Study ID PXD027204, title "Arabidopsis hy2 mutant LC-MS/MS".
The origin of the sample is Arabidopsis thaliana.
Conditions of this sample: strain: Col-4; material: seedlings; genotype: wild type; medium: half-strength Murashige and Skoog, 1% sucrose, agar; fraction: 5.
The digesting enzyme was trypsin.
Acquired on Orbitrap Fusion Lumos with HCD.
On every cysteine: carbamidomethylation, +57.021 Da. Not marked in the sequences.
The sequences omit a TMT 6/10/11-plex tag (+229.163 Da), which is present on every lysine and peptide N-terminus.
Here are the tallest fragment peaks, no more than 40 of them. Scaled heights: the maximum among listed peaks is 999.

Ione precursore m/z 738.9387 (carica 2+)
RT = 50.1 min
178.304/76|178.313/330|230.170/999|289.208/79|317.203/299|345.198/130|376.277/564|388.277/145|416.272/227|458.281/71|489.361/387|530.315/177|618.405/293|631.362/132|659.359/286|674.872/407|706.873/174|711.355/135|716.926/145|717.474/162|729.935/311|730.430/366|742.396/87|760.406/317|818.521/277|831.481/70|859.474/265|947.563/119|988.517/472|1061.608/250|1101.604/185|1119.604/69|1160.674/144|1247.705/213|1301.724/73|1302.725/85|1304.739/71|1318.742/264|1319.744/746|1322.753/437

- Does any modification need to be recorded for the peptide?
  None.

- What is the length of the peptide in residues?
  9 residues long.

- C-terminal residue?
  Lysine (K).

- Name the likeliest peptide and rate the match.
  {"SVNETVELK": "99%"}

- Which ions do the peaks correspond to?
  whole tag (230.170); a1 (289.208); b1 (317.203); y1 (376.277); a2 (388.277); b2 (416.272); y2 (489.361); b3 (530.315); y3 (618.405); a4 (631.362); b4 (659.359); y4 (717.474); p-H2O(2+) (729.935); p-NH3(2+) (730.430); b5-H2O (742.396); b5 (760.406); y5 (818.521); a6 (831.481); b6 (859.474); y6 (947.563); b7 (988.517); y7 (1061.608); b8 (1101.604); y8 (1160.674)

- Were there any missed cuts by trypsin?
  Count: 0.

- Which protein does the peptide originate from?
  Phragmoplastin DRP1A (DRP1A, P42697), residues 440 to 448 (other genes whose proteins hold it: 1).